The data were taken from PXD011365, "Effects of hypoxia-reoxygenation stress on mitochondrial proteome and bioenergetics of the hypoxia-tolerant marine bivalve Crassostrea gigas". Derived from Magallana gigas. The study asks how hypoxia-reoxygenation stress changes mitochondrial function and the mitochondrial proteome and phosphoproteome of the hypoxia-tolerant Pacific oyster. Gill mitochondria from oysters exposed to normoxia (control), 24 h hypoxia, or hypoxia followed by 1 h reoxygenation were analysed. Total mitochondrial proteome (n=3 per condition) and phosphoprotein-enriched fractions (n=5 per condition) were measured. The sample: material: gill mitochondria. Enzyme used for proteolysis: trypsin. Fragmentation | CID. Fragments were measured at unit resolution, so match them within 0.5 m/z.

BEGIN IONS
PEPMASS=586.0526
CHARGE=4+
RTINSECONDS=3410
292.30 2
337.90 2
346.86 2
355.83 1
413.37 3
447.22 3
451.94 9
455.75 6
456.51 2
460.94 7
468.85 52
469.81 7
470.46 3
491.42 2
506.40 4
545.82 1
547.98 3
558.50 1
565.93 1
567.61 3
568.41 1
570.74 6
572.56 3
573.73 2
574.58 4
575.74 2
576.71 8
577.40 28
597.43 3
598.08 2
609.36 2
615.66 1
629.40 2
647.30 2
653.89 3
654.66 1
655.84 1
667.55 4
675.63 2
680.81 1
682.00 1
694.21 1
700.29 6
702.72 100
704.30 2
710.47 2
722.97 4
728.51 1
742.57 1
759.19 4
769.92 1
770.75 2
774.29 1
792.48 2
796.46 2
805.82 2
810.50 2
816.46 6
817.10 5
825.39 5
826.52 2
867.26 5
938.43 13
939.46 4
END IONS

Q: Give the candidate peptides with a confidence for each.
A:
#1 YKDTTTDIPIVIGDEEFRTK (99%)

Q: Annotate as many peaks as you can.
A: 597.43 y10++, 653.89 y11++, 702.72 y12++, 468.85 y12+++, 816.46 y14++, 825.39 b7, 938.43 b8, 826.52 b7 M+1, 939.46 b8 M+1

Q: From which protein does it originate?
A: Multifunctional fusion protein (CGI_10003285, K1RGD1), residues 62 to 81; it is shared, with other genes numbering 1.